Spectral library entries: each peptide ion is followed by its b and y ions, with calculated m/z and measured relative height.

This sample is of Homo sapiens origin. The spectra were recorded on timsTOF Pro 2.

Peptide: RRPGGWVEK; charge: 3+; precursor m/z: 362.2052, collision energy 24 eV
mz=281.155 int=6 "y4^2+"
mz=355.696 int=100 "b6^2+"
mz=375.224 int=67 "y3"
mz=405.230 int=86 "b7^2+"
mz=469.751 int=77 "b8^2+"
mz=524.305 int=89 "b5"
mz=618.325 int=66 "y5"
mz=675.346 int=43 "y6"
mz=710.385 int=53 "b6"
mz=772.399 int=16 "y7"
mz=809.453 int=95 "b7"

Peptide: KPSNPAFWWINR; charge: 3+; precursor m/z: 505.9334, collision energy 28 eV
mz=262.645 int=54 "b5^2+"
mz=294.666 int=48 "y4^2+"
mz=402.246 int=63 "y3"
mz=427.230 int=87 "b4"
mz=524.283 int=94 "b5"
mz=588.325 int=68 "y4"
mz=595.320 int=100 "b6"
mz=671.341 int=41 "b11^2+"
mz=742.388 int=59 "b7"
mz=774.405 int=46 "y5"
mz=921.473 int=46 "y6"
mz=928.468 int=28 "b8"
mz=992.510 int=24 "y7"
mz=1089.563 int=31 "y8"
mz=1114.547 int=16 "b9"

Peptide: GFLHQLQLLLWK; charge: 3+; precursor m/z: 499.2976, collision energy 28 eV
mz=292.153 int=93 "b5^2+"
mz=333.192 int=96 "y2"
mz=412.724 int=62 "b7^2+"
mz=446.276 int=69 "y3"
mz=455.240 int=50 "b4"
mz=559.360 int=66 "y4"
mz=583.299 int=66 "b5"
mz=589.856 int=50 "y9^2+"
mz=646.398 int=61 "y10^2+"
mz=672.444 int=38 "y5"
mz=696.383 int=100 "b6"
mz=824.441 int=34 "b7"
mz=913.587 int=65 "y7"
mz=937.525 int=86 "b8"
mz=1041.646 int=23 "y8"

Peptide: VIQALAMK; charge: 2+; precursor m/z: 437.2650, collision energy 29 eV
mz=213.160 int=24 "b2"
mz=278.153 int=17 "y2"
mz=341.218 int=17 "b3"
mz=349.190 int=29 "y3"
mz=462.274 int=29 "y4"
mz=525.340 int=15 "b5"
mz=533.312 int=58 "y5"
mz=661.370 int=100 "y6"
mz=774.454 int=52 "y7"

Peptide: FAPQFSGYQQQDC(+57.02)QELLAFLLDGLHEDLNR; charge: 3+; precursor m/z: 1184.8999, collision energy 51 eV
mz=678.325 int=56 "b6"
mz=735.346 int=53 "b7"
mz=756.894 int=87 "y13^2+"
mz=783.374 int=54 "y6"
mz=898.409 int=72 "b8"
mz=1078.544 int=57 "y18^2+"
mz=1181.591 int=32 "y10"
mz=1200.087 int=100 "y20^2+"
mz=1264.116 int=70 "y21^2+"
mz=1328.145 int=77 "y22^2+"

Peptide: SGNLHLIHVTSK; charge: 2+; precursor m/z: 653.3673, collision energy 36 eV
mz=234.145 int=4 "y2"
mz=335.193 int=34 "y3"
mz=372.188 int=23 "b4"
mz=434.261 int=39 "y4"
mz=509.247 int=43 "b5"
mz=571.320 int=30 "y5"
mz=622.331 int=100 "b6"
mz=684.404 int=27 "y6"
mz=735.415 int=50 "b7"
mz=797.488 int=27 "y7"
mz=872.474 int=4 "b8"
mz=934.547 int=21 "y8"
mz=971.542 int=12 "b9"
mz=1047.631 int=12 "y9"
mz=1072.590 int=16 "b10"

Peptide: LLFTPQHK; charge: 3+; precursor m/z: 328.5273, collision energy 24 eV
mz=284.172 int=99 "y2"
mz=412.230 int=88 "y3"
mz=419.235 int=100 "b7^2+"
mz=509.283 int=97 "y4"
mz=610.331 int=80 "y5"
mz=757.399 int=71 "y6"

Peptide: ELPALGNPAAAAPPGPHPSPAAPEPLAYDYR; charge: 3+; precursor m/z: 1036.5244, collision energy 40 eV
mz=524.308 int=61 "b5"
mz=581.329 int=36 "b6"
mz=695.372 int=100 "b7"
mz=890.936 int=34 "y16^2+"
mz=934.499 int=42 "b10"
mz=967.973 int=48 "y18^2+"
mz=1005.536 int=55 "b11"
mz=1016.500 int=65 "y19^2+"
mz=1052.018 int=55 "y20^2+"
mz=1076.573 int=70 "b12"
mz=1123.542 int=39 "y9"
mz=1158.574 int=59 "y23^2+"
mz=1207.100 int=48 "y24^2+"
mz=1264.122 int=81 "y25^2+"
mz=1265.616 int=51 "y11"
mz=1292.633 int=54 "y26^2+"
mz=1349.175 int=39 "y27^2+"
mz=1384.693 int=85 "y28^2+"

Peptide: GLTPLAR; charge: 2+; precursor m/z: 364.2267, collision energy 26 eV
mz=246.156 int=20 "y2"
mz=272.160 int=20 "b3"
mz=359.240 int=19 "y3"
mz=456.293 int=100 "y4"
mz=482.297 int=8 "b5"
mz=557.341 int=25 "y5"
mz=670.425 int=9 "y6"

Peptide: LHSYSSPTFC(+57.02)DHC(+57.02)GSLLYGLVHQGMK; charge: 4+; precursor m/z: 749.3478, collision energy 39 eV
mz=251.150 int=48 "b2"
mz=335.175 int=53 "y3"
mz=338.182 int=34 "b3"
mz=350.184 int=43 "y6^2+"
mz=406.726 int=20 "y7^2+"
mz=435.237 int=32 "y8^2+"
mz=463.233 int=28 "y4"
mz=516.768 int=78 "y9^2+"
mz=573.310 int=61 "y10^2+"
mz=588.278 int=39 "b5"
mz=600.292 int=68 "y5"
mz=675.310 int=15 "b6"
mz=699.361 int=68 "y6"
mz=701.879 int=50 "y13^2+"
mz=716.801 int=44 "b12^2+"
mz=796.816 int=19 "b13^2+"
mz=812.445 int=22 "y7"
mz=825.327 int=32 "b14^2+"
mz=850.424 int=39 "y15^2+"
mz=868.843 int=36 "b15^2+"
mz=869.466 int=100 "y8"
mz=873.410 int=18 "b8"
mz=907.937 int=47 "y16^2+"
mz=925.385 int=38 "b16^2+"
mz=981.927 int=44 "b17^2+"
mz=987.953 int=14 "y17^2+"
mz=1032.530 int=39 "y9"
mz=1061.487 int=19 "y18^2+"
mz=1091.970 int=33 "b19^2+"
mz=1112.011 int=19 "y19^2+"
mz=1145.614 int=16 "y10"
mz=1160.537 int=30 "y20^2+"
mz=1204.053 int=23 "y21^2+"
mz=1247.569 int=45 "y22^2+"
mz=1258.698 int=7 "y11"
mz=1295.536 int=20 "b11"
mz=1402.751 int=29 "y13"

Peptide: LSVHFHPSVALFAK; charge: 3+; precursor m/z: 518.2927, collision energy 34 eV
mz=361.193 int=47 "b6^2+"
mz=365.218 int=68 "y3"
mz=368.224 int=24 "y7^2+"
mz=409.719 int=69 "b7^2+"
mz=416.750 int=51 "y8^2+"
mz=437.251 int=47 "b4"
mz=453.235 int=5 "b8^2+"
mz=478.302 int=36 "y4"
mz=485.279 int=37 "y9^2+"
mz=502.769 int=48 "b9^2+"
mz=538.288 int=36 "b10^2+"
mz=549.340 int=45 "y5"
mz=584.319 int=45 "b5"
mz=627.343 int=100 "y11^2+"
mz=648.408 int=79 "y6"
mz=720.393 int=41 "y13^2+"
mz=721.378 int=56 "b6"
mz=735.440 int=29 "y7"
mz=832.493 int=53 "y8"
mz=969.552 int=30 "y9"
mz=1004.531 int=35 "b9"
mz=1075.568 int=23 "b10"
mz=1188.652 int=35 "b11"

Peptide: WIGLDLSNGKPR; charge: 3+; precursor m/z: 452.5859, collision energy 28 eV
mz=272.172 int=6 "y2"
mz=300.171 int=3 "b2"
mz=329.685 int=11 "y6^2+"
mz=357.192 int=8 "b3"
mz=386.227 int=10 "y7^2+"
mz=400.267 int=5 "y3"
mz=443.741 int=12 "y8^2+"
mz=457.288 int=7 "y4"
mz=500.283 int=18 "y9^2+"
mz=528.793 int=11 "y10^2+"
mz=571.331 int=42 "y5"
mz=585.303 int=11 "b5"
mz=585.336 int=7 "y11^2+"
mz=658.363 int=100 "y6"
mz=698.387 int=5 "b6"
mz=771.447 int=30 "y7"
mz=785.419 int=5 "b7"
mz=886.474 int=48 "y8"
mz=999.558 int=6 "y9"
mz=1056.580 int=13 "y10"